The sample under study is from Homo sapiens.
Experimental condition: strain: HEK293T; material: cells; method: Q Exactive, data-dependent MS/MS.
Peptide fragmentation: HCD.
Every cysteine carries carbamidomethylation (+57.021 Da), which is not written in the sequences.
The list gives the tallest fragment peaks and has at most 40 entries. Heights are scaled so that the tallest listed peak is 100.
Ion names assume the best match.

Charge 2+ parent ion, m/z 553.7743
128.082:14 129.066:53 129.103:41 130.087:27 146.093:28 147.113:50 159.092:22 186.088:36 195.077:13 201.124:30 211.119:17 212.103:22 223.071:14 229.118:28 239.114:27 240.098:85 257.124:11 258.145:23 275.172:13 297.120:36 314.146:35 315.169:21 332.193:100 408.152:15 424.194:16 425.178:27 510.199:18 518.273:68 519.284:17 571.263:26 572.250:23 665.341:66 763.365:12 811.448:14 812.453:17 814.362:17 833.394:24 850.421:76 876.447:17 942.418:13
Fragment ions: 147.113 -> y1, 275.172 -> y2, 332.193 -> y3, 518.273 -> y4, 665.341 -> y5, 850.421 -> y7, 257.124 -> b2, 314.146 -> b3, 129.103 -> y1-H2O, 130.087 -> y1-NH3, 258.145 -> y2-NH3, 315.169 -> y3-NH3, 833.394 -> y7-NH3, 239.114 -> b2-H2O, 240.098 -> b2-NH3, 297.120 -> b3-NH3, 424.194 -> b4-H2O, 425.178 -> b4-NH3, 571.263 -> b5-H2O, 572.250 -> b5-NH3, 814.362 -> b7-H2O, 942.418 -> b8-H2O, 186.088 -> internal-QG, 159.092 -> immonium W
Possible sequences:
#1 QQGQFWGQK (0.99)
Molecular formula: C50H71N15O14; Theoretical neutral mass: 1105.5305 Da; Error: +3.2 ppm; Bond coverage: 7 of 8; From protein: Heterogeneous nuclear ribonucleoprotein U (HNRNPU, Q00839); Taxon: Homo sapiens; Measured neutral mass: 1105.534 Da